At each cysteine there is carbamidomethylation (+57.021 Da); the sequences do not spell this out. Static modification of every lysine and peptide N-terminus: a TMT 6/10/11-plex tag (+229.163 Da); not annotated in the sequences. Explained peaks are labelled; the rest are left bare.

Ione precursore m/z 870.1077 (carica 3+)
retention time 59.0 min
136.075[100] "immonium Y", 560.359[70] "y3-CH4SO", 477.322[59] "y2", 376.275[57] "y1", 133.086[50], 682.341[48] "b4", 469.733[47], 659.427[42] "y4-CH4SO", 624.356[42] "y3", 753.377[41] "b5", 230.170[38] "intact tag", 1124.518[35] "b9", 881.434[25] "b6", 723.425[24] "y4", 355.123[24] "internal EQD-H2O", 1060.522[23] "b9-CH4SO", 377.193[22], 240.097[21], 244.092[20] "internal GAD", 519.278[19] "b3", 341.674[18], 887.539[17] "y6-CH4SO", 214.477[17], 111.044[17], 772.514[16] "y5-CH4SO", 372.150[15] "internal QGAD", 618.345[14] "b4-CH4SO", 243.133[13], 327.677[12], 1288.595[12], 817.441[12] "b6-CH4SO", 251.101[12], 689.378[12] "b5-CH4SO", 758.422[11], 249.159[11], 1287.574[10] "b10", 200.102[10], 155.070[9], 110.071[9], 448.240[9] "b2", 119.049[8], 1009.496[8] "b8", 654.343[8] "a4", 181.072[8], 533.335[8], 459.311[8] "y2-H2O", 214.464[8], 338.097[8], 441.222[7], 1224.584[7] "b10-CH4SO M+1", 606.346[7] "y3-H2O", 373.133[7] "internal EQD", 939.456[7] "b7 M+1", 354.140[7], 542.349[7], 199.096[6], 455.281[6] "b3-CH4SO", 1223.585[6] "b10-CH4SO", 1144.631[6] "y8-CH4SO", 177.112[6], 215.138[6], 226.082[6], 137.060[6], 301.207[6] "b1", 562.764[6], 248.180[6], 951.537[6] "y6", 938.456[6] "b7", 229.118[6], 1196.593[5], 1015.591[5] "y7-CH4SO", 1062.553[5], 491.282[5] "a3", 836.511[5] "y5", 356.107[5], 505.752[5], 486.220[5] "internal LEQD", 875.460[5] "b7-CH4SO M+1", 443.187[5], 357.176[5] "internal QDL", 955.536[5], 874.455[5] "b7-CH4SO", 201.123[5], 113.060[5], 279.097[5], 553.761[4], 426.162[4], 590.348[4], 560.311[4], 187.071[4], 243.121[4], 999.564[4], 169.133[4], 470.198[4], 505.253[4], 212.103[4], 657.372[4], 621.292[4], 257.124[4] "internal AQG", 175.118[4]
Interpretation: AM[Oxidation]AYAQGADYLEQDLVM[Oxidation]TK (almost certain)
Chemical formula: C108[13C]8H184N24[15N]2O37S2
Calculated mass: 2607.2966 Da
Precursor mass error: +1.8 ppm
Intensity explained: 64%
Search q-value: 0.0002
Order taken from the database: L11-Q13

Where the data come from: Protein cleavage by trypsin.